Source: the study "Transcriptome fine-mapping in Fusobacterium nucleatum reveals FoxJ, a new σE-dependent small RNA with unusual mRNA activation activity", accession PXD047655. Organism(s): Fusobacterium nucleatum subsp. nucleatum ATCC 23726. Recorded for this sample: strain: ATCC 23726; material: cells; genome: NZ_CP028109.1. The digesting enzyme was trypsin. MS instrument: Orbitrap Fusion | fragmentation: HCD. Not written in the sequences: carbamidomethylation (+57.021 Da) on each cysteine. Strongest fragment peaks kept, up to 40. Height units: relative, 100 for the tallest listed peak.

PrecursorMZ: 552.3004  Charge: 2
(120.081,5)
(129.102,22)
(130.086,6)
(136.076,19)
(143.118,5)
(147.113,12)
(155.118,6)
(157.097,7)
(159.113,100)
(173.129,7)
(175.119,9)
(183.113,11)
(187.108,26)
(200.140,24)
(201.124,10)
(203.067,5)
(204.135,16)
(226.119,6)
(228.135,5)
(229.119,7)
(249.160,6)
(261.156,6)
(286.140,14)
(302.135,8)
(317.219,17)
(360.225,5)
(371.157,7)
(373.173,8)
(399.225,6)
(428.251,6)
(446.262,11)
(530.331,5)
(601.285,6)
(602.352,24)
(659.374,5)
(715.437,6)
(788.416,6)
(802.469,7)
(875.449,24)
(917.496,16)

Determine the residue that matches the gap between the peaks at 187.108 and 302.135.
A residue mass of 115.027, that of aspartate (D), matches the observed gap of 115.027.

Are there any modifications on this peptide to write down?
No modifications to list.

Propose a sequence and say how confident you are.
SVDSIGVEIGK
Estimated probability: 0.99

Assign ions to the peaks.
y1+ 147.113
y2+ 204.135
y3+ 317.219
y4+ 446.262
y6+ 602.352
y7+ 715.437
y8+ 802.469
y9+ 917.496
b2+ 187.108
b3+ 302.135
y1-H2O+ 129.102
y1-NH3+ 130.086
y4-H2O+ 428.251
b4-H2O+ 371.157
a2+ 159.113
GV internal 157.097
SI-CO internal 173.129
SI-H2O internal 183.113
SI internal 201.124
DS internal 203.067
VE internal 229.119
GVE internal 286.140
DSIG internal 373.173
IGVE internal 399.225

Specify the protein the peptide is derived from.
Organic solvent tolerance protein OstA (HMPREF0397_0253, D5RAL8), residues 1087 to 1097.

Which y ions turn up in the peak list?
y1, y2, y3, y4, y6, y7, y8 and y9.

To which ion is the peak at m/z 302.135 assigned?
m/z 302.135 is labelled b3+, which refers to the first 3 residues (SVD), charge 1+.